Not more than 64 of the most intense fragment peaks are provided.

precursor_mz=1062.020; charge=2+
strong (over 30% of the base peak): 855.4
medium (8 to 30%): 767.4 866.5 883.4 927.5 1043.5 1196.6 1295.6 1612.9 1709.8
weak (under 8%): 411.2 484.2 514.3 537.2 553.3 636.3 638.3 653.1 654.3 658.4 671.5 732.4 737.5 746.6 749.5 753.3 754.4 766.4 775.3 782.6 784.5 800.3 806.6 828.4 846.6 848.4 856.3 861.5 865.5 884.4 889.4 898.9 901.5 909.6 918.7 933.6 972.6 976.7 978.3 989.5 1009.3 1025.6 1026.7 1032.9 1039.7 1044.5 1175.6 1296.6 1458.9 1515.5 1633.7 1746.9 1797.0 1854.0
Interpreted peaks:
y7 732.4
y8 861.5
y9 976.7
y11 1196.6
y12 1295.6
y13 1458.9
y15 1612.9
y16 1709.8
y16(2+) 855.4
y17(2+) 898.9
y18 1854.0
b8 828.4
b9 927.5
b16 1633.7
b17 1746.9
y6-17 658.4
y14-18(2+) 749.5
y16-18(2+) 846.6
b9-18 909.6
y12 M+1 1296.6
Interpretation: (+57.02)-LVGSPPGYVGYDEGGQLTEK
Assignment confidence: more likely than not, 70%
Measured neutral mass: 2122.025 Da

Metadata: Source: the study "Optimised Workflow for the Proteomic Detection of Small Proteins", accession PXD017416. The analysed material came from Bacillus subtilis subsp. subtilis str. 168. Sample conditions: strain: 168 trp+; material: cells; extract: trypsin digest; method: LTQ Orbitrap Elite, CID. Cleavage enzyme: trypsin. Note that fragmentation was by CID. MS2 resolution: low (0.5 m/z tolerance).